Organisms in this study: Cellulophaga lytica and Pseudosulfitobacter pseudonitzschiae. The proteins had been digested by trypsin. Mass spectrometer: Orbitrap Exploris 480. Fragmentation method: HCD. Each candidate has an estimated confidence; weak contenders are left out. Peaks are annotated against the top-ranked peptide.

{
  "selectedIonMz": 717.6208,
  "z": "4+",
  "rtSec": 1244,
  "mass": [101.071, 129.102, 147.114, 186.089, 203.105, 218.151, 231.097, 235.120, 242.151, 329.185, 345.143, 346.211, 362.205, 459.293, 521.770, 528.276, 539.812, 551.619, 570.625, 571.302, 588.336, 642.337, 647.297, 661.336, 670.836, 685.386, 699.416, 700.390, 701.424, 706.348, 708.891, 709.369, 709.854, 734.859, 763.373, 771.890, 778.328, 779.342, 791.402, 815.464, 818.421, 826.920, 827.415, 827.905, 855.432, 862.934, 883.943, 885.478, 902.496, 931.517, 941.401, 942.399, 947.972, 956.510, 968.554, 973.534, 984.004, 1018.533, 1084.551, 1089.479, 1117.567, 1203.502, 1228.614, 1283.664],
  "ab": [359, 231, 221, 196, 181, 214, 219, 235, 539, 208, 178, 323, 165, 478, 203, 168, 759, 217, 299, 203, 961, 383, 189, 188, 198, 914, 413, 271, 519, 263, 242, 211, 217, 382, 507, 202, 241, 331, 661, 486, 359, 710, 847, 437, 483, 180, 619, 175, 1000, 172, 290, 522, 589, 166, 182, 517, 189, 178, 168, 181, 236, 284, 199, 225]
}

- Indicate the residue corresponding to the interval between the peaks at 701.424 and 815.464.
  Subtraction gives 114.040, which matches the residue mass of asparagine (N) (114.043).

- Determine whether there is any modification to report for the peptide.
  No, nothing to report.

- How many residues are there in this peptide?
  Length: 28 residues.

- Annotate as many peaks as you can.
  147.114 [y(1)], 218.151 [y(2)], 346.211 [y(3)], 459.293 [y(4)], 588.336 [y(5)], 701.424 [y(6)], 815.464 [y(7)], 902.496 [y(8)], 973.534 [y(9)], 242.151 [b(2)], 1283.664 [b(11)], 642.337 [b(11)(2+)], 791.402 [b(15)(2+)], 826.920 [b(16)(2+)], 551.619 [b(16)(3+)], 855.432 [b(17)(2+)], 570.625 [b(17)(3+)], 883.943 [b(18)(2+)], 947.972 [b(19)(2+)], 129.102 [y(1)-18], 329.185 [y(3)-17], 885.478 [y(8)-17], 956.510 [y(9)-17], 186.089 [int GQ], 235.120 [int PH], 101.071 [imm. Q], 827.415 [b(16)(2+)+i]

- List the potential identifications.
  1) IQPHAQVMIHQPSGGAGGQASNIEIQAK (confident)